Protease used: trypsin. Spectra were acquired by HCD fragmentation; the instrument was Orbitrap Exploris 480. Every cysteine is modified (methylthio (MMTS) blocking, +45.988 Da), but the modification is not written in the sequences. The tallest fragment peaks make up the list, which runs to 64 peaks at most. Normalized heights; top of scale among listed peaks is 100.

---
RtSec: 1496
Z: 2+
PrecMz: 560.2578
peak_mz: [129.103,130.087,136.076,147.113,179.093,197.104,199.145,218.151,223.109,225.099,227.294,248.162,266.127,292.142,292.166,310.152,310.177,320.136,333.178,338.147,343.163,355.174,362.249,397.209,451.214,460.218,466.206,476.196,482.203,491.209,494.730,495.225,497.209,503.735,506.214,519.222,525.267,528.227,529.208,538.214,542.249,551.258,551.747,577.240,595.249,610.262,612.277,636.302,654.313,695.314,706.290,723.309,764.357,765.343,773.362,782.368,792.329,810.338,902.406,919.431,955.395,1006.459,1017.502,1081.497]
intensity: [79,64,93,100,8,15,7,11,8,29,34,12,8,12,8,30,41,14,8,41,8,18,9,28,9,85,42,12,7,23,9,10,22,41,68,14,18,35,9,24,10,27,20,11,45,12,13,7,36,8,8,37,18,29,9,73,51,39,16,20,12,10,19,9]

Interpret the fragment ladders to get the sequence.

The precursor has m/z 560.2578 and charge 2+, which gives a neutral mass of 1118.501 Da.

From the C-terminus, the y series, with water plus one proton (19.018) as its origin:
y1 147.113: +128.095 = K
y2 310.177: +163.064 = Y
y3 397.209: +87.032 = S
y4 525.267: +128.058 = Q
y5 654.313: +129.046 = E
y6 782.368: +128.055 = Q
y7 919.431: +137.063 = H
y8 1006.459: +87.028 = S
From: last y ion; to: whole peptide (MH+); difference: 113.05 = A with the terminal +42.01

The b-ion series, read from the N-terminus, with a start of 1.007 (one proton):
b(n) 338.147: +337.140 = an unassigned stretch
b(n) 466.206: +128.059 = Q
b(n) 595.249: +129.043 = E
b(n) 723.309: +128.060 = Q
b(n) 810.338: +87.029 = S
MH+ minus water minus the last b ion: 291.16 = a gap (could be K + Y, in either order)

With a calculated mass of 1118.499 Da, [Acetyl]-ASHQEQSYK is the matched peptide.

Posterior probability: 0.99
Ion assignments: y1-H2O at 129.103, y1-NH3 at 130.087, Imm-Y at 136.076, y1 at 147.113, SH-CO internal at 197.104, SH internal at 225.099, HQ internal at 266.127, y2-H2O at 292.166, a3 at 310.152, y2 at 310.177, b3-H2O at 320.136, b3 at 338.147, y3 at 397.209, y7-H2O 2+ at 451.214, y7 2+ at 460.218, b4 at 466.206, SHQE internal at 482.203, y8-H2O 2+ at 494.730, y8-NH3 2+ at 495.225, y8 2+ at 503.735, y4 at 525.267, p-H2O 2+ at 551.258, p-NH3 2+ at 551.747, b5-H2O at 577.240, b5 at 595.249, y5-H2O at 636.302, y5 at 654.313, a6 at 695.314, b6-NH3 at 706.290, b6 at 723.309, y6-H2O at 764.357, y6-NH3 at 765.343, y6 at 782.368, b7-H2O at 792.329, b7 at 810.338, y7-NH3 at 902.406, y7 at 919.431, b8-H2O at 955.395, y8 at 1006.459